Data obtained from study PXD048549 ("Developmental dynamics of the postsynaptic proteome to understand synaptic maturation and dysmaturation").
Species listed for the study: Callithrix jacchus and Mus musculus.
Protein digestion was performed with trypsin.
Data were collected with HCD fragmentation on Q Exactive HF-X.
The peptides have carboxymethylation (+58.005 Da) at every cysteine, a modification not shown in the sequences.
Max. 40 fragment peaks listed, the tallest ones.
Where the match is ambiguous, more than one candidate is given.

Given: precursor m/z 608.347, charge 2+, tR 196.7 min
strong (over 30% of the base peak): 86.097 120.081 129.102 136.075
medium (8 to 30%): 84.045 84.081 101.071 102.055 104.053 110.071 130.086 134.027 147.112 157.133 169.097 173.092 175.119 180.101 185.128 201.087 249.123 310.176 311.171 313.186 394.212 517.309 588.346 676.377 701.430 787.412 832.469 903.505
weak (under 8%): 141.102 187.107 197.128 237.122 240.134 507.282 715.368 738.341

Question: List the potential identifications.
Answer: ALQAMLATQLR
Reliability: 99%
Other possibilities: none

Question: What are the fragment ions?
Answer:
Imm-Q-NH3	84.05
Imm-L/I	86.10
Imm-Q	101.07
Imm-M	104.05
a2+	157.13
y1+	175.12
b2+	185.13
b3+	313.19
y9-H2O++	507.28
y4+	517.31
y5+	588.35
y6+	701.43
y7+	832.47
y8+	903.51

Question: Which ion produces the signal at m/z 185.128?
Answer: The peak at m/z 185.128 is assigned to b2+, which represents the first 2 residues (AL), charge 1+.

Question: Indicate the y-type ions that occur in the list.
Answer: y1, y4, y5, y6, y7 and y8.

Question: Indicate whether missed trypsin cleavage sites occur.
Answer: None.